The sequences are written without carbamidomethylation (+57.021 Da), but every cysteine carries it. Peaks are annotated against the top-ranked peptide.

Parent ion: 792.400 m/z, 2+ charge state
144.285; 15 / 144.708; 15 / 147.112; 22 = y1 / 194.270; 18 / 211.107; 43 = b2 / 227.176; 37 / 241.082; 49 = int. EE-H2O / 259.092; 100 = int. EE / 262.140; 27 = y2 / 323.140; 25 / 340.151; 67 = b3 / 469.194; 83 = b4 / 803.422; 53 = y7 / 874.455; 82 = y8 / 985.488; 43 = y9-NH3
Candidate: [Gln->pyro-Glu]-QVEELQAANDKLDK
Assignment confidence: 0.99
Not ruled out: none close
Mods: cyclisation to pyroglutamate on the N-terminus
Elemental formula: C67H110N18O26
Explained intensity: 84%
Cleavages seen: 7 of 13
Residues whose order the peaks leave open: Q1-V2, L5-Q6, A8-L12

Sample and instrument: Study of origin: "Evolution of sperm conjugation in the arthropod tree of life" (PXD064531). Protease used: trypsin. The instrument used was Orbitrap Fusion Lumos.